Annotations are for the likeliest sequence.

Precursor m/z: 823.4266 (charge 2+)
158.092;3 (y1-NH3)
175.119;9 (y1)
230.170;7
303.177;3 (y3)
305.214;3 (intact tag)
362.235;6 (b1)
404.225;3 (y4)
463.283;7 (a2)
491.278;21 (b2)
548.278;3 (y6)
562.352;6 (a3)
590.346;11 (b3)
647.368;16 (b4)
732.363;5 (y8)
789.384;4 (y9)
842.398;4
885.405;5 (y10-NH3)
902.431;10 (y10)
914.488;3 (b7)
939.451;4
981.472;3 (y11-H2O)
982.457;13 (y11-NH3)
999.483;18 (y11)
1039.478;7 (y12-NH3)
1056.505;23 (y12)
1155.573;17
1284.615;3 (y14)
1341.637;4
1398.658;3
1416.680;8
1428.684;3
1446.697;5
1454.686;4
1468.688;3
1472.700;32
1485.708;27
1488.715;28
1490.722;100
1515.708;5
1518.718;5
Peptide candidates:
* (tmtpro)-GEVGPP(ox)GPSGSTGAR: 90%
Molecular formula: C62[13C]7H113N19[15N]2O25; Theoretical neutral mass: 1644.8392 Da; Precursor error: -0.3 ppm; Intensity explained: 41%; Bonds covered: 11 of 14; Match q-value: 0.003; Protein's organism: Mus musculus; Neutral mass: 1644.839 Da

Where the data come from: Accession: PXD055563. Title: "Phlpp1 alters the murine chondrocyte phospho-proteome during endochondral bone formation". This one is from Mus musculus. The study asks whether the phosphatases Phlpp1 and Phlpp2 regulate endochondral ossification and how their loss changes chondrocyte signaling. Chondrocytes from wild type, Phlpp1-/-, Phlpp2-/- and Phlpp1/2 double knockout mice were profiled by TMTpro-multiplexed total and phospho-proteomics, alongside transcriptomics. Recorded for this sample: material: chondrocytes; extract: total protein (unenriched); fraction: 03. Protease for the digest: trypsin. MS/MS acquired on Orbitrap Fusion Lumos.